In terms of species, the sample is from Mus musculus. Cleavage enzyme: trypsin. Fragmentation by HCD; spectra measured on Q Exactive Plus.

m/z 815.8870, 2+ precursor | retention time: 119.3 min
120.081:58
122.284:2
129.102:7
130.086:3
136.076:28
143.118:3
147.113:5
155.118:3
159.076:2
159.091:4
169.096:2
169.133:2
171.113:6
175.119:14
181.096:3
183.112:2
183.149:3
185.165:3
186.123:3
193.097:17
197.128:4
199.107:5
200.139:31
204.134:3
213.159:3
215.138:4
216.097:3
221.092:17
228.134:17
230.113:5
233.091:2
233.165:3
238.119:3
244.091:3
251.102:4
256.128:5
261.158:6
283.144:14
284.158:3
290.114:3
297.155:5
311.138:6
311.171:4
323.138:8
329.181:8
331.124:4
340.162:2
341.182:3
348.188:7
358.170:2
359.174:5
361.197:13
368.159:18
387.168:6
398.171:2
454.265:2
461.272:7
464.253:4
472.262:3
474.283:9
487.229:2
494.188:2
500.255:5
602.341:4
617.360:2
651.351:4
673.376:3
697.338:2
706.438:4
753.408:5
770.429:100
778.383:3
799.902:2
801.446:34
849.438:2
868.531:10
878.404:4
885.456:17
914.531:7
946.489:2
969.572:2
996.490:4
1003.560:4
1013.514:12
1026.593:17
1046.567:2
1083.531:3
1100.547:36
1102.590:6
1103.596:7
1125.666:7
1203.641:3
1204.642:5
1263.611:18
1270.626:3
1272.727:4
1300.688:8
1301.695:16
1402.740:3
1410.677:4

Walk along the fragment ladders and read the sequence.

The 2+ precursor at m/z 815.8870 corresponds to a neutral mass of 1629.759 Da.

y series | from C-terminus | start H2O + H+ (19.018):
y1 175.119: +156.101 = R
y2 361.197: +186.078 = W
y3 474.283: +113.086 = L/I
y4 602.341: +128.058 = Q
y5 673.376: +71.035 = A
y6 770.429: +97.053 = P
y7 885.456: +115.027 = D
y8 1013.514: +128.058 = Q
y9 1100.547: +87.033 = S
y10 1263.611: +163.064 = Y
y11 1410.677: +147.066 = F
Remaining mass between the last y ion and MH+: 220.09 = tentatively G + Y, order unknown

b series (read from the N-terminus; start 1.007, a proton):
b2 221.092: +220.085 = tentatively G + Y, order unknown
b3 368.159: +147.067 = F

The steps fix <gap 220.085>FYSQDPAQLWR, where a mass stands for residues that they leave open. L is written for L/I.

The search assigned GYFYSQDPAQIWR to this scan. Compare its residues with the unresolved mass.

GY accounts for the 220.085 gap (calc. 220.085).
Whole peptide: calculated 1629.758 Da, measured 1629.759.

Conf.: almost certain
Annotation:
y1 +R 175.119
y2 +W 361.197
y3 +I 474.283
y4 +Q 602.341
y5 +A 673.376
y6 +P 770.429
y7 +D 885.456
y8 +Q 1013.514
y9 +S 1100.547
y10 +Y 1263.611
y11 +F 1410.677
b2 +GY 221.092
b3 +F 368.159
y6-NH3 753.408
y8-NH3 996.490
a2 193.097
a3 340.162
PA internal 169.096
SQ internal 216.097
YS-H2O internal 233.091
QD internal 244.091
YS internal 251.102
YF-CO internal 283.144
PAQ internal 297.155
YF internal 311.138
SQD internal 331.124
FYS internal 398.171
YSQD internal 494.188
imm. F 120.081
imm. Y 136.076
imm. W 159.091